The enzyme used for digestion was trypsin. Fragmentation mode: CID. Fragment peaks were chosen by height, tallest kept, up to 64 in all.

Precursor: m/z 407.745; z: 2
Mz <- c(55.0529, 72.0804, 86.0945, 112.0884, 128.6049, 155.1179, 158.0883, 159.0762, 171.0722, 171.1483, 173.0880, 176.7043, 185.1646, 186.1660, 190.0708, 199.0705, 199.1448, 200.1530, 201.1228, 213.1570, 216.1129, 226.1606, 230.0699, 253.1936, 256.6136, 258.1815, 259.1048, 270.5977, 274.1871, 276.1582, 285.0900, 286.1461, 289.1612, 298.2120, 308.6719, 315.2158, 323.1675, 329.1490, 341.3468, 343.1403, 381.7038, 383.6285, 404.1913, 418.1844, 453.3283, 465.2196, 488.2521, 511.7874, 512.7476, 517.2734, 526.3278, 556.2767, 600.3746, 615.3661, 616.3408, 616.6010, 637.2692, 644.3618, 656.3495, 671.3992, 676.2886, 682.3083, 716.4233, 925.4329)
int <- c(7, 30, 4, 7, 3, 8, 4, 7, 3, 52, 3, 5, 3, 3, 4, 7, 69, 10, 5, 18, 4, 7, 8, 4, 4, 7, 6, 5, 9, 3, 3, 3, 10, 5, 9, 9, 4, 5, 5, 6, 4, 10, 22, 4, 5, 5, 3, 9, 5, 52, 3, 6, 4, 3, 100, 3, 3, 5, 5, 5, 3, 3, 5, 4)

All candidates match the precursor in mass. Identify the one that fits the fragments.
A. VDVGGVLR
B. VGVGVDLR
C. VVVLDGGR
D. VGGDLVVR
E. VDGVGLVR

Option C.

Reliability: 0.95
Annotation:
mz,ion
289.16,y3
404.19,y4
517.27,y5
616.34,y6
308.67,y6(2+)
199.14,b2
298.21,b3
526.33,b5
171.15,a2
72.08,imm V
86.09,imm L/I
112.09,imm R-NH3